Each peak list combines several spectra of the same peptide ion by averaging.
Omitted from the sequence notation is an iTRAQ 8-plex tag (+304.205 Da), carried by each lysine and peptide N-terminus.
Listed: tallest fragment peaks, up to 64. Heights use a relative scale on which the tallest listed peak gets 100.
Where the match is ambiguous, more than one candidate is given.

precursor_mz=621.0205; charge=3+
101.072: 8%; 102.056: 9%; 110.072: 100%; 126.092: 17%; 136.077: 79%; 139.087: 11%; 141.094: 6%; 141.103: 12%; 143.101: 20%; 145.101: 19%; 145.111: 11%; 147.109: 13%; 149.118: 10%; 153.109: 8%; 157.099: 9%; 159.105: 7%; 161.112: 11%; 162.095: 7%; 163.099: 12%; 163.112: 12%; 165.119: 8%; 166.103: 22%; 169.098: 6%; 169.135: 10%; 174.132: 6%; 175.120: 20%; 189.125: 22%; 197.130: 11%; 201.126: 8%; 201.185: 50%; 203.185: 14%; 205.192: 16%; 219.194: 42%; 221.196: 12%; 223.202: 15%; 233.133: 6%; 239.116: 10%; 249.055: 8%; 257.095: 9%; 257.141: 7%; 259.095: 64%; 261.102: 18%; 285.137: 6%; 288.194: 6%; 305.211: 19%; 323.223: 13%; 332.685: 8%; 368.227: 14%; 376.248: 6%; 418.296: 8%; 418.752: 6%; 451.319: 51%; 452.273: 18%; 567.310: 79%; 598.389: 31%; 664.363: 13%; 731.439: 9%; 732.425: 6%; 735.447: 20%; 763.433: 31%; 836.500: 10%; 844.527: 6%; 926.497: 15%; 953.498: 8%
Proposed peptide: FDPVYVTHFK 99%
PTMs: only the fixed ones; Elemental formula: C76[13C]14H133N19[15N]2O21; Calculated mass: 1860.0395 Da; Bonds covered: 8 of 9; Organism: Escherichia coli; Residues the ladder does not order: F1-D2
Annotated peaks: y1 451.32, y2 598.39, y3 735.45, y3^2+ 368.23, y4 836.50, y4^2+ 418.75, b2 567.31, b3 664.36, b4 763.43, b5 926.50, internal PV-CO 169.14, internal PV 197.13, internal VT 201.13, internal TH 239.12, internal HF-CO 257.14, internal HF 285.14, H immonium 110.07, Y immonium 136.08, tag ion 305.21

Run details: Source species: Escherichia coli. The method of fragmentation was HCD.